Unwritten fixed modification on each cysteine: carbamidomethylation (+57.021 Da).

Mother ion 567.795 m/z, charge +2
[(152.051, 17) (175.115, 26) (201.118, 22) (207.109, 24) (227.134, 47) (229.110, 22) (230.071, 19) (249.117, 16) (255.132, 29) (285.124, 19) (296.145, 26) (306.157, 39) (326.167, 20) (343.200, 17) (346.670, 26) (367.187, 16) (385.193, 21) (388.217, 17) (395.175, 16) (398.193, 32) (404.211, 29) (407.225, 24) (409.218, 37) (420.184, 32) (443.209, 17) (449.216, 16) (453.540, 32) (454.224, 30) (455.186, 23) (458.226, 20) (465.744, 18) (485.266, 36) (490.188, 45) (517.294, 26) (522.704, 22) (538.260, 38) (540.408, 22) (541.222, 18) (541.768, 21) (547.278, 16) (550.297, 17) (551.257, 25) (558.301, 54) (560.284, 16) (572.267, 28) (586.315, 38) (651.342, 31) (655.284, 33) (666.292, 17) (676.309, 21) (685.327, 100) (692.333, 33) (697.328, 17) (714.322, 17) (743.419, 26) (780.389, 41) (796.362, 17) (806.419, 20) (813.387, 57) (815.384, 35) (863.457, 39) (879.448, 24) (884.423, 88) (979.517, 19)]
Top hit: not identified

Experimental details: The enzyme used for digestion was trypsin. The peptides were measured on impact II.